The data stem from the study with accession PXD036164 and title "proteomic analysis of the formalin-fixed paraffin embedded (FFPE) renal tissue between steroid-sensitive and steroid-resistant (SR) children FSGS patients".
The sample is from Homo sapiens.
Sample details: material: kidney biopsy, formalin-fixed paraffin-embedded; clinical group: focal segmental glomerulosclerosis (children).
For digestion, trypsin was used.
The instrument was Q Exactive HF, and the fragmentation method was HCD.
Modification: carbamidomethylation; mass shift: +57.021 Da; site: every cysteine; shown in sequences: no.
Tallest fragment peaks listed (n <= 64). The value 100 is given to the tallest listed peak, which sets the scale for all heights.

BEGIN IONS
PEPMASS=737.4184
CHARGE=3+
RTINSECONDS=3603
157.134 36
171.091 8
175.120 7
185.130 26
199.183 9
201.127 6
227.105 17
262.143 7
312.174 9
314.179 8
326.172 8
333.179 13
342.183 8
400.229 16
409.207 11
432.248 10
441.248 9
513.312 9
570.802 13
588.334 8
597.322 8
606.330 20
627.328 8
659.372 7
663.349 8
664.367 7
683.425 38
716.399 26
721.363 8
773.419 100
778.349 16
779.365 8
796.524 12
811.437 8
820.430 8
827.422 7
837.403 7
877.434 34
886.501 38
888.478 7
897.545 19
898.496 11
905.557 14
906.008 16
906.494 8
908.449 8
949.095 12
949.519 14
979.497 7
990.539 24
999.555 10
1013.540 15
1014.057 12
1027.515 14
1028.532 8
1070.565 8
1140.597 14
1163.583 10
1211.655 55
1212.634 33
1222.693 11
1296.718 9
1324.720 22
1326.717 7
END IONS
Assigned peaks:
y2 +DK 262.143
y3 +A 333.179
y4 +V 432.248
y5 +K[+27.9949] 588.334
y6 +A 659.372
y7 +G 716.399
y8 +G 773.419
y9 +L 886.501
y19 2+ 1013.540
b2 +AL 185.130
b9 1027.515
b10 +L 1140.597
b10 2+ 570.802
b11 +A 1211.655
b11 2+ 606.330
b12 +I 1324.720
b11-H2O 2+ 597.322
a2 157.134
internal-PE 227.105
internal-PERPF 627.328
Rank 1: ALESPERPFLAILGGAK[+27.9949]VADK
Estimated probability: 90%
Molecular formula: C100H164N26O30
Calculated monoisotopic mass: 2209.2107 Da
Precursor error: +10.3 ppm
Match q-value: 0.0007
Measured neutral mass: 2209.233 Da